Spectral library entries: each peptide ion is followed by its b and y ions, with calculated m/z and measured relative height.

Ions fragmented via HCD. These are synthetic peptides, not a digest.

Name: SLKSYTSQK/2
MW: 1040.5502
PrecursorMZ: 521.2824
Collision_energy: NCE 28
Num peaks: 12
147.113 786 y1
201.123 329 b2
275.171 95 y2
362.203 130 y3
416.250 72 b4
421.224 818 y7^2+
463.251 117 y4
477.766 96 y8^2+
626.314 189 y5
680.361 87 b6
713.346 999 y6
841.441 542 y7

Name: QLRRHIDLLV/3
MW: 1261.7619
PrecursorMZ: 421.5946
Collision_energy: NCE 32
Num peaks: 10
118.086 86 y1
231.170 10 y2
346.209 12 b5^2+
398.251 2 b3
402.751 12 b6^2+
460.265 999 b7^2+
516.807 198 b8^2+
554.352 9 b4
573.349 62 b9^2+
1032.606 2 b8

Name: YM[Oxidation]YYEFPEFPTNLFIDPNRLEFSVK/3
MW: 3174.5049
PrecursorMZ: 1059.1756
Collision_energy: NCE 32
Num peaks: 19
147.113 92 y1
246.181 44 y2
311.106 999 b2
333.213 110 y3
474.169 551 b3
480.282 148 y4
545.306 64 y9^2+
637.233 63 b4
766.275 63 b5
945.510 292 y16^2+
1019.044 141 y17^2+
1089.605 813 y9
1132.092 397 y19^2+
1204.632 123 y10
1205.626 236 y20^2+
1317.716 92 y11
1464.785 139 y12
1577.869 70 y13
1890.012 135 y16

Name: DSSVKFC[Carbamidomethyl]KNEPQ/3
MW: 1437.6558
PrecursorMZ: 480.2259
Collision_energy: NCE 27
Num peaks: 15
147.076 326 y1
203.066 214 b2
244.129 278 y2
290.098 9 b3
373.172 11 y3
461.708 11 y7^2+
525.755 262 y8^2+
575.290 250 y9^2+
598.274 56 b10^2+
615.310 49 y5
618.806 999 y10^2+
662.322 134 y11^2+
775.340 48 y6
922.409 91 y7
1050.504 17 y8

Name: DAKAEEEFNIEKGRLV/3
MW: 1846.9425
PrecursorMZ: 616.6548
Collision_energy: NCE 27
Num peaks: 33
118.086 11 y1
187.071 34 b2
231.170 13 y2
286.698 48 y5^2+
315.166 55 b3
351.219 26 y6^2+
386.203 125 b4
387.169 9 b7^2+
387.271 7 y3
407.761 67 y7^2+
444.293 182 y4
460.703 13 b8^2+
464.782 59 y8^2+
515.246 48 b5
517.725 44 b9^2+
538.317 119 y9^2+
572.388 156 y5
574.267 24 b10^2+
602.838 72 y10^2+
644.289 22 b6
667.359 130 y11^2+
701.430 255 y6
731.880 358 y12^2+
767.399 999 y13^2+
773.331 103 b7
814.515 69 y7
831.446 110 y14^2+
920.400 57 b8
928.557 56 y8
1034.443 88 b9
1075.626 13 y9
1147.527 12 b10
1276.569 20 b11

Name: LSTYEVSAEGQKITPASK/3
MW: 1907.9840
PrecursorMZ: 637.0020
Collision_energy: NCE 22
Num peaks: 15
147.113 59 y1
201.123 371 b2
302.171 45 b3
402.235 60 y4
465.274 46 y9^2+
529.796 48 y10^2+
565.314 120 y11^2+
594.277 100 b5
608.830 346 y12^2+
658.364 506 y13^2+
693.345 59 b6
722.886 745 y14^2+
804.417 621 y15^2+
854.941 999 y16^2+
898.457 425 y17^2+

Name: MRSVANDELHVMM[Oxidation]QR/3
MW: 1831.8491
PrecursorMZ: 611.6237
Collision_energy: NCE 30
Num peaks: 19
175.119 201 y1
387.682 72 b7^2+
409.194 877 y6^2+
450.213 124 y3
452.203 69 b8^2+
465.736 427 y7^2+
530.257 211 y8^2+
545.286 48 b5
577.275 904 b10^2+
581.253 634 y4
626.809 348 b11^2+
680.311 826 y11^2+
680.322 826 y5
692.329 71 b12^2+
773.361 138 y13^2+
774.356 616 b7
817.381 434 y6
903.399 901 b8
1016.483 999 b9

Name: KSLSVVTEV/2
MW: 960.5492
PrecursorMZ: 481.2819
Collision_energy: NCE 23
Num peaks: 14
118.086 509 y1
247.129 176 y2
307.697 19 b6^2+
329.218 50 b3
348.177 314 y3
358.221 83 b7^2+
416.250 35 b4
422.742 68 b8^2+
447.245 95 y4
515.319 267 b5
614.387 675 b6
633.345 19 y6
715.435 616 b7
844.477 999 b8

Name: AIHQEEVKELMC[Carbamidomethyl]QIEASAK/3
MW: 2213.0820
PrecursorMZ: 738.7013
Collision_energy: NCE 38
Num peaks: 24
147.113 625 y1
185.128 104 b2
218.150 438 y2
305.182 659 y3
322.187 999 b3
376.219 657 y4
450.246 278 b4
453.721 35 y8^2+
505.262 664 y5
532.772 140 b9^2+
579.289 309 b5
589.314 50 b10^2+
618.346 417 y6
640.305 119 y11^2+
708.331 779 b6
734.850 45 b12^2+
746.404 199 y7
807.400 458 b7
906.435 652 y8
1037.475 463 y9
1064.537 44 b9
1150.559 208 y10
1279.602 136 y11
1407.697 41 y12

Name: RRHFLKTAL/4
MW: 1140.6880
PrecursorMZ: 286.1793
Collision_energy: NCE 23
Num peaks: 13
132.102 469 y1
150.761 162 b3^3+
157.108 58 b2^2+
225.638 735 b3^2+
273.186 65 y5^2+
299.172 525 b4^2+
304.187 62 y3
313.210 338 b2
313.859 432 b7^3+
337.538 629 b8^3+
355.714 217 b5^2+
419.762 999 b6^2+
432.282 250 y4

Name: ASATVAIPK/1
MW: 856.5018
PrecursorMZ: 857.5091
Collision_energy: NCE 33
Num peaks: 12
147.113 93 y1
159.076 35 b2
230.114 34 b3
244.166 999 y2
331.161 244 b4
357.250 253 y3
428.287 181 y4
430.230 583 b5
501.267 924 b6
527.355 31 y5
614.351 169 b7
699.440 16 y7